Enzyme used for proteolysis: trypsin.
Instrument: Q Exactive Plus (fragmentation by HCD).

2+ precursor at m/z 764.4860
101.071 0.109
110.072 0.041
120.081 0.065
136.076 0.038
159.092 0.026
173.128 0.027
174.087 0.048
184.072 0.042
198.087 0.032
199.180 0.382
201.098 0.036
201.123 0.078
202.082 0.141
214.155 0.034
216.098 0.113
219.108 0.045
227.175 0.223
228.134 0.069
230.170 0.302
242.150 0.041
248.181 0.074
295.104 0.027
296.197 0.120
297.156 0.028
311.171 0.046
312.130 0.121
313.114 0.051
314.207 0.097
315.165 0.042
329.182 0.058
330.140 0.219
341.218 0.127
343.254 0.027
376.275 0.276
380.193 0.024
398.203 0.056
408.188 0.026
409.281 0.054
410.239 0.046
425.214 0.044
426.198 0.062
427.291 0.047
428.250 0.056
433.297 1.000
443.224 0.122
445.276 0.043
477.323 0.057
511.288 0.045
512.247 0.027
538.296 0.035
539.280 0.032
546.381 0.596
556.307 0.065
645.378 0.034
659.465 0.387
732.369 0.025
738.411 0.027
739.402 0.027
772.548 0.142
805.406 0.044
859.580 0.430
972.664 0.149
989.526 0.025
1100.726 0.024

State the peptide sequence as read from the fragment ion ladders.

The neutral mass calculated from the precursor m/z 764.4860 and charge 2+ is 1526.957 Da.

Starting from water plus a proton (19.018), the y series reads from the C-terminus:
y1 376.275: +357.257 = K(+229.16)
y2 433.297: +57.022 = G
y3 546.381: +113.084 = L/I
y4 659.465: +113.084 = L/I
y5 772.548: +113.083 = L/I
y6 859.580: +87.032 = S
y7 972.664: +113.084 = L/I
y8 1100.726: +128.062 = Q
From: last y ion; to: whole peptide (MH+); difference: 427.24 = an unread stretch

From the N-terminus, the b series, with one proton (1.007) as its origin:
b2 227.175: +226.168 = maybe L/I + L/I
b3 341.218: +114.043 = N
b4 428.250: +87.032 = S
b5 556.307: +128.057 = Q

What the steps support is [226.168]NSQLSLLLGK(tmt); they leave the rest open. Leu and Ile weigh the same, so both are written L.

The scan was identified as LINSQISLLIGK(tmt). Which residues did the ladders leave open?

LI accounts for the 226.168 gap (calc. 226.168).
The peptide's calculated mass is 1526.960 Da.

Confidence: high, 99%
Peak identities: immonium Q = 101.071; int IS-CO = 173.128; int NS-CO = 174.087; int NS-H2O = 184.072; int SQ-H2O = 198.087; a(2) = 199.180; int IS = 201.123; int NS = 202.082; int QI-CO = 214.155; int SQ = 216.098; b(2) = 227.175; int IN = 228.134; cleaved tag = 230.170; int QI = 242.150; int ISL-H2O = 296.197; int INS-H2O = 297.156; int SQI-H2O = 311.171; int NSQ-H2O = 312.130; int ISL = 314.207; int INS = 315.165; int SQI = 329.182; int NSQ = 330.140; b(3) = 341.218; y(1) = 376.275; b(4)-H2O = 410.239; int ISLL = 427.291; b(4) = 428.250; y(2) = 433.297; int INSQ = 443.224; b(5)-H2O = 538.296; b(5)-NH3 = 539.280; y(3) = 546.381; b(5) = 556.307; y(4) = 659.465; b(7)-H2O = 738.411; b(7)-NH3 = 739.402; y(5) = 772.548; y(6) = 859.580; y(7) = 972.664; y(8) = 1100.726